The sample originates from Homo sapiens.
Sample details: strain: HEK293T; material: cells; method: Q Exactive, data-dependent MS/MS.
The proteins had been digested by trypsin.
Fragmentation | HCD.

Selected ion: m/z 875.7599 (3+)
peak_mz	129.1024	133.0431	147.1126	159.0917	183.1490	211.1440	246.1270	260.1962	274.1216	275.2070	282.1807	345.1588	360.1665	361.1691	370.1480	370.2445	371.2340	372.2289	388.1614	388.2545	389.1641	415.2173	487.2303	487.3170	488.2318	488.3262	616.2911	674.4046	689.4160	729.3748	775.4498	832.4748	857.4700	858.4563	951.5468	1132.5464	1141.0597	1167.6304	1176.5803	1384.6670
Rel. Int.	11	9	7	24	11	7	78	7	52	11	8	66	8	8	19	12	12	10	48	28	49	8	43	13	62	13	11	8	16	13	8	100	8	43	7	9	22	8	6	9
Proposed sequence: C[+57.0215]LAPIANTTNGQGC[+57.0215]TDYVSEVVKK
Chance of being right: 0.90
Chemical formula: C110H181N31O39S2
Monoisotopic mass: 2624.2574 Da
Precursor mass error: +0.2 ppm
Share of listed intensity explained: 36%
Order taken from the database: C1-L2, P4-Q12, G13-C14, T15-D16, Y17-V18, S19-V22
Fragment ions: 129.1024 -> y1-18, 133.0431 -> a1, 147.1126 -> y1, 246.1270 -> a2, 274.1216 -> b2, 275.2070 -> y2, 282.1807 -> internal-LAP, 345.1588 -> b3, 415.2173 -> internal-VSEV, 689.4160 -> y6, 951.5468 -> y8, 1132.5464 -> y21-17^2+, 1141.0597 -> y21^2+, 1167.6304 -> y10, 1176.5803 -> y22^2+, 1384.6670 -> y12